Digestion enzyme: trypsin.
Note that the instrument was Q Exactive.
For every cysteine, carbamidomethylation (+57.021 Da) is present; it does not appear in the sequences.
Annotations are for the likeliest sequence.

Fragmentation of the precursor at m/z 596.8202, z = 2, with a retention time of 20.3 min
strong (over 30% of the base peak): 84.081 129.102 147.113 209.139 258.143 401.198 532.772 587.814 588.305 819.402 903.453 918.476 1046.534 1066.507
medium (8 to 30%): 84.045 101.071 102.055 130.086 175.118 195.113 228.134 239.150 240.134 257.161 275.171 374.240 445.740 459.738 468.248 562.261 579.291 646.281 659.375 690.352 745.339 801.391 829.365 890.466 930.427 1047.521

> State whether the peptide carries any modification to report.
No, there is none to report.

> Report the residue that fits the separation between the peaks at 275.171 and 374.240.
The gap amounts to 99.069; the matching residue is valine (V) at residue mass 99.068.

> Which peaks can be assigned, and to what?
- 147.113: y1
- 275.171: y2
- 374.240: y3
- 562.261: b4
- 690.352: b5
- 819.402: b6
- 918.476: b7
- 459.738: b7++
- 1046.534: b8
- 129.102: y1-H2O
- 130.086: y1-NH3
- 257.161: y2-H2O
- 258.143: y2-NH3
- 801.391: b6-H2O
- 401.198: b6-H2O++
- 587.814: precursor-H2O++
- 588.305: precursor-NH3++
- 228.134: int. VQ
- 84.045: immonium E-H2O
- 84.081: immonium K-NH3
- 101.071: immonium Q
- 102.055: immonium E

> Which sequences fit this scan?
  RFEEKEVQK (secure, 99%)

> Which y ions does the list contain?
y1, y2 and y3.

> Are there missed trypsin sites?
The peptide has 2, after R1 and K5.

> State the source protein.
Chaperone protein DnaK (dnaK, P42373, Burkholderia cepacia), residues 76 to 84 (other genes whose proteins hold it: 1).

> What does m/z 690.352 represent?
That peak, m/z 690.352, is b5: the first 5 residues (RFEEK), charge 1+.